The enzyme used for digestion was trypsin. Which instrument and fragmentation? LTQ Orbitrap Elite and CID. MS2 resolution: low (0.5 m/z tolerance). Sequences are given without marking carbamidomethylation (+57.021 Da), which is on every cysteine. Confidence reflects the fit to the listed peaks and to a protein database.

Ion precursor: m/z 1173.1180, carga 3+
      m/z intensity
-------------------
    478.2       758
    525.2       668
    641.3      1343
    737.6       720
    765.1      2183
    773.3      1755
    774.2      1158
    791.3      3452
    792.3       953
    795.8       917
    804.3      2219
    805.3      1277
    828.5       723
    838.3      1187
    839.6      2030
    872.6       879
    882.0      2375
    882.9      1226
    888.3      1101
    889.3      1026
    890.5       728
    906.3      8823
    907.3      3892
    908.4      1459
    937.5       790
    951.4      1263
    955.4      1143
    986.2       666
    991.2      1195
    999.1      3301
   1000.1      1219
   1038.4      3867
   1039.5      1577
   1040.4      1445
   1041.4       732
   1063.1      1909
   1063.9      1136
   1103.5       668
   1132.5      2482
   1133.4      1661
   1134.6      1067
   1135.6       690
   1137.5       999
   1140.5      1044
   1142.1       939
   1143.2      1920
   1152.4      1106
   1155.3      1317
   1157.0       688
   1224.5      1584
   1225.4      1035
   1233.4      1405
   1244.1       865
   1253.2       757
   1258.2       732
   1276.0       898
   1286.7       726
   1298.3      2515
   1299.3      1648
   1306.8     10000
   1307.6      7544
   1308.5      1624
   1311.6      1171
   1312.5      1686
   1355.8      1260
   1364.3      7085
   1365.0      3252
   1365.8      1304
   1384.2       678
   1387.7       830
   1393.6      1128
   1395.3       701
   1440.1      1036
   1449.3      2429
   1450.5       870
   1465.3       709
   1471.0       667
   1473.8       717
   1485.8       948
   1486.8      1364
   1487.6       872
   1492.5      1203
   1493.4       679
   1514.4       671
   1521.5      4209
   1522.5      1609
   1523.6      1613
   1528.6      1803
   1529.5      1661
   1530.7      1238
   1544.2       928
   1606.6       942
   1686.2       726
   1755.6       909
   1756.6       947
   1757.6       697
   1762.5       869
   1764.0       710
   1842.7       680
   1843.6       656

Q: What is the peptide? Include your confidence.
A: TCACQGLDPETCGASFSFGCSWSM(ox)YYNGCK (prob. 99%)

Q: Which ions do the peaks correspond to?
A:
478.2 → y4
641.3 → y5
773.3 → b7-18
791.3 → b7
792.3 → b7 isotope
795.8 → b15-18^2+
804.3 → y6
805.3 → y6 isotope
838.3 → y13^2+
882.0 → y14^2+
888.3 → b8-18
906.3 → b8
907.3 → b8 isotope
951.4 → y7
955.4 → y15^2+
999.1 → y16^2+
1038.4 → y8
1039.5 → y8 isotope
1063.1 → y18^2+
1132.5 → b10
1133.4 → b10 isotope
1143.2 → y19^2+
1224.5 → y9
1225.4 → y9 isotope
1233.4 → b11
1258.2 → y21^2+
1306.8 → y22^2+
1311.6 → y10
1364.3 → y23^2+
1393.6 → b12
1449.3 → y25^2+
1521.5 → b14
1522.5 → b14 isotope
1528.6 → y12
1529.5 → y12 isotope
1606.6 → b28^2+
1686.2 → b29^2+
1755.6 → b16
1756.6 → b16 isotope
1842.7 → b17
1843.6 → b17 isotope